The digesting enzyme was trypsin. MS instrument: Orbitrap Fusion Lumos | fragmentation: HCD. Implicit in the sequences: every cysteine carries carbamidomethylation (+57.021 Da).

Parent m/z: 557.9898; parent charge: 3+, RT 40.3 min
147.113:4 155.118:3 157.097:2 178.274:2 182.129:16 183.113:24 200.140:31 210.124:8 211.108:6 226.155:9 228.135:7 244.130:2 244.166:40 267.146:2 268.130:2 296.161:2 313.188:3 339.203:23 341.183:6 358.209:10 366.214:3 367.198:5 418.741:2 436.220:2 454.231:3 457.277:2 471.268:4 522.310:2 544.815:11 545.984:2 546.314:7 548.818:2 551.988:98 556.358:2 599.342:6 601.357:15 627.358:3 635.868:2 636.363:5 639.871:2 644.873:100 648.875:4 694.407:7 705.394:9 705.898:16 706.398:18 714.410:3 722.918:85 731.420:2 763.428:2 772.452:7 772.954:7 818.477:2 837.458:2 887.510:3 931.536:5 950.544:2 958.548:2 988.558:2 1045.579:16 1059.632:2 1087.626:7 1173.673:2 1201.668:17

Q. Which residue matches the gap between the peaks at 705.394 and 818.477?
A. Peak-to-peak difference 113.083; matches leucine or isoleucine (L/I), residue mass 113.084.

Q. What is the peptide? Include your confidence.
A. QVGVSLNRIFTVNPK
ID confidence: almost certain

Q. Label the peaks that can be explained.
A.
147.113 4 y1
155.118 3 none
157.097 2 internal VG
178.274 2 none
182.129 16 none
183.113 24 none
200.140 31 a2
210.124 8 b2-H2O
211.108 6 b2-NH3
226.155 9 y2-H2O
228.135 7 b2
244.130 2 internal GVS
244.166 40 y2
267.146 2 b3-H2O
268.130 2 b3-NH3
296.161 2 none
313.188 3 none
339.203 23 none
341.183 6 y3-NH3
358.209 10 y3
366.214 3 b4-H2O
367.198 5 b4-NH3
418.741 2 b8-H2O++
436.220 2 none
454.231 3 b5-NH3
457.277 2 y4
471.268 4 internal SLNR
522.310 2 none
544.815 11 y9++
545.984 2 none
546.314 7 none
548.818 2 b10-H2O++
551.988 98 p-H2O+++
556.358 2 none
599.342 6 b11-H2O++
601.357 15 y10++
627.358 3 none
635.868 2 y11-H2O++
636.363 5 y11-NH3++
639.871 2 none
644.873 100 y11++
648.875 4 b12-H2O++
694.407 7 y12++
705.394 9 y6
705.898 16 b13-H2O++
706.398 18 b13-H2O++ 13C
714.410 3 y13-NH3++
722.918 85 y13++
731.420 2 none
763.428 2 b14++
772.452 7 y14++
772.954 7 y14++ 13C
818.477 2 y7
837.458 2 b8-NH3
887.510 3 none
931.536 5 none
950.544 2 b9-NH3
958.548 2 none
988.558 2 none
1045.579 16 none
1059.632 2 none
1087.626 7 none
1173.673 2 none
1201.668 17 none

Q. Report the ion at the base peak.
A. mz=644.873; ion=y11++; description=the last 11 residues (SLNRIFTVNPK), charge 2+

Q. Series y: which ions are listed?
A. y1, y2, y3, y4, y6, y7, y9, y10, y11, y12, y13 and y14.